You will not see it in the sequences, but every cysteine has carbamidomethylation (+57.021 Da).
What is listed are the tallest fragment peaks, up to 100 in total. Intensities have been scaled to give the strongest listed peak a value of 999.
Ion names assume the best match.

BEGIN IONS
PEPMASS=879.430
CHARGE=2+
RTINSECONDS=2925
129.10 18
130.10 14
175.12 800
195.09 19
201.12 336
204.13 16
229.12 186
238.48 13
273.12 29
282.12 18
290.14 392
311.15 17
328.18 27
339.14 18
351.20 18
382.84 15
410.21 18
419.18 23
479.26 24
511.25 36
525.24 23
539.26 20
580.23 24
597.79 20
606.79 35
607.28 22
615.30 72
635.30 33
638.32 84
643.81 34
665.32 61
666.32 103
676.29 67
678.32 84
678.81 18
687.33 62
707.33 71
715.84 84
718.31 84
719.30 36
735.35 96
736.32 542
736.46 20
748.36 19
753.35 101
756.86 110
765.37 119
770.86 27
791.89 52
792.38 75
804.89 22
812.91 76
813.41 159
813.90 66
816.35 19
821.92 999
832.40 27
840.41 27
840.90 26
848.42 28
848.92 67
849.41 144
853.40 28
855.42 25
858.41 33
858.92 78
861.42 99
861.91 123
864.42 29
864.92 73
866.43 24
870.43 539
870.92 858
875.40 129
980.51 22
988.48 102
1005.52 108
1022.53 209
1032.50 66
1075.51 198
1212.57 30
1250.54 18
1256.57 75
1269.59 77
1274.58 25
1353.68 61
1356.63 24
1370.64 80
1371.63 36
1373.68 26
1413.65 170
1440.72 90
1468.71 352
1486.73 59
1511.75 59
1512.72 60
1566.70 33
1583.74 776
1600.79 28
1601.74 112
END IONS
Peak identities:
m/z 175.12: y1 +R
m/z 290.14: y2 +D
m/z 419.18: y3 +E
m/z 736.32: y6 +PGY
m/z 1005.52: y8 +IR
m/z 615.30: y10++ +HS
m/z 643.81: y11++ +G
m/z 687.33: y12++ +S
m/z 715.84: y13++ +G
m/z 765.37: y14++ +V
m/z 821.92: y15++ +I
m/z 229.12: b2 +DI
m/z 328.18: b3 +V
m/z 666.32: b7
m/z 753.35: b8 +S
m/z 866.43: b9 +I
m/z 1022.53: b10 +R
m/z 1468.71: b14
m/z 1583.74: b15 +D
m/z 792.38: b15++
m/z 273.12: y2-NH3
m/z 718.31: y6-H2O
m/z 719.30: y6-NH3
m/z 875.40: y7-NH3
m/z 988.48: y8-NH3
m/z 1075.51: y9-NH3
m/z 1212.57: y10-NH3
m/z 606.79: y10-NH3++
m/z 1269.59: y11-NH3
m/z 635.30: y11-NH3++
m/z 1356.63: y12-NH3
m/z 678.32: y12-H2O++
m/z 678.81: y12-NH3++
m/z 1413.65: y13-NH3
m/z 707.33: y13-NH3++
m/z 1511.75: y14-H2O
m/z 1512.72: y14-NH3
m/z 756.86: y14-NH3++
m/z 812.91: y15-H2O++
m/z 813.41: y15-NH3++
m/z 511.25: b6-H2O
m/z 735.35: b8-H2O
m/z 848.42: b9-H2O
m/z 1566.70: b15-NH3
m/z 201.12: a2
m/z 638.32: a7
m/z 1440.72: a14
m/z 870.43: prec-H2O++
m/z 870.92: prec-NH3++
m/z 195.09: internal-GH
m/z 282.12: internal-SGH
m/z 339.14: internal-GSGH
First choice: DIVGSGHSIRPGYEDR (0.99)
Elemental formula: C74H116N24O26 | Calculated mass: 1756.8493 Da | Intensity explained: 82% | Backbone bonds with an ion: 13 of 15 | Protein match: Uncharacterized protein (MEDL_11222, A0A8S3QT49) | Precursor neutral mass: 1756.845 Da

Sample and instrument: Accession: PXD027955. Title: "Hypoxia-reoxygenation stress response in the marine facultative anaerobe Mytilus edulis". The analysed material came from Mytilus edulis. Recorded for this sample: material: digestive gland mitochondria; extract: phosphoprotein enrichment; treatment: hypoxia-reoxygenation (10 min anoxia, 15 min reoxygenation). Proteolysis: trypsin. Spectrometer: Q Exactive.